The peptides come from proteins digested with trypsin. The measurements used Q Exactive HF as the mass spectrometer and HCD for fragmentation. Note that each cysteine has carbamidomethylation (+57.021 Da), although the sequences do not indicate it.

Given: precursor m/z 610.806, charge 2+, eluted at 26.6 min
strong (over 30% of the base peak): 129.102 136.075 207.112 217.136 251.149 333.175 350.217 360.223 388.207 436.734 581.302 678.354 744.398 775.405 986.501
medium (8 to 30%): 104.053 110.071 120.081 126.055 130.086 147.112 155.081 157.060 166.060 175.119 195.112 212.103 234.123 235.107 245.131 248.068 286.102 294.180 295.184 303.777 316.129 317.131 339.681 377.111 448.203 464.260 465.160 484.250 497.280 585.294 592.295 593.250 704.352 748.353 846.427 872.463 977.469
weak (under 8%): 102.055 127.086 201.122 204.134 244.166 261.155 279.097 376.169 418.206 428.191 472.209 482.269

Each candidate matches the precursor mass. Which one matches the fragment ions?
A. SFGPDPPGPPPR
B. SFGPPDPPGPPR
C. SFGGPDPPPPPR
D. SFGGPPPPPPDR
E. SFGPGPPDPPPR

Best fit: D
How many b and y ions match? 3 for A, 3 for B, 7 for C, 11 for D and 8 for E.

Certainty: confident, 99%
Assigned peaks: y1 175.119, y4 484.250, y5 581.302, y6 678.354, y6++ 339.681, y7 775.405, y7++ 388.207, y8 872.463, y8++ 436.734, y10 986.501, b2 235.107, b5-H2O 428.191, a2 207.112, int. GGP 212.103, immonium F 120.081